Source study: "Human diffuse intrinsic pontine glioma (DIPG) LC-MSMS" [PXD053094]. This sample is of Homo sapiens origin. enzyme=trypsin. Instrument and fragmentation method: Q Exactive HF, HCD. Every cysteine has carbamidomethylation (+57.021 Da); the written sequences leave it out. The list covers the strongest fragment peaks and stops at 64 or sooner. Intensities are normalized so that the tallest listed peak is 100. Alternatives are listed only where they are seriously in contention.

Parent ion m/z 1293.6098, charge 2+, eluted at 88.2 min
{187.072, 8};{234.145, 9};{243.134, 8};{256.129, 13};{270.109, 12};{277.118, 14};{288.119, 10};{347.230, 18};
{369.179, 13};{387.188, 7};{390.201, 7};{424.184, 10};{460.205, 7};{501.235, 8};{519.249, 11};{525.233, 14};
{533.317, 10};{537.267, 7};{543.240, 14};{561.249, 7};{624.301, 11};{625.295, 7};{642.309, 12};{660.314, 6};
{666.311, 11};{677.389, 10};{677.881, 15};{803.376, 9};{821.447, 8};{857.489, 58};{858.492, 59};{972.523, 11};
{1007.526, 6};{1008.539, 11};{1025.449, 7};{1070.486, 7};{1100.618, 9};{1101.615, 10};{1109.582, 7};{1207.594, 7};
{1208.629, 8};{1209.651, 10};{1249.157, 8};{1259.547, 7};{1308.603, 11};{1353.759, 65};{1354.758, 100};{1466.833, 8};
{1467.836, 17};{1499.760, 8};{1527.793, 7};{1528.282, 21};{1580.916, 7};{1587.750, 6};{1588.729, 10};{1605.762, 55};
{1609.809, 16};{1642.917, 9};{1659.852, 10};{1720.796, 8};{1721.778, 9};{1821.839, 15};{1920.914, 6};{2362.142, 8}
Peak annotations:
* 234.145 = y2 +SK
* 347.230 = y3 +L
* 1070.486 = y9
* 1308.603 = y11 +TH
* 1605.762 = y14 +PSI
* 803.376 = y14 2+
* 1720.796 = y15 +D
* 1821.839 = y16 +T
* 1920.914 = y17 +V
* 243.134 = b2 +EL
* 390.201 = b3 +F
* 519.249 = b4 +E
* 666.311 = b5 +F
* 1587.750 = y14-H2O
* 1588.729 = y14-NH3
* 501.235 = b4-H2O
Proposed peptides: {"ELFEFVTDPSITHENMDAYLSK": 0.99}
Modified residues: none
Formula: C116H172N26O39S
Monoisotopic mass: 2585.1996 Da
Cleavages seen: 11 of 21
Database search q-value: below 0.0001
Protein: Serine/threonine-protein kinase RIO1 (RIOK1, Q9BRS2)
Protein positions: 380-401
Taxon: Homo sapiens
Observed mass: 2585.205 Da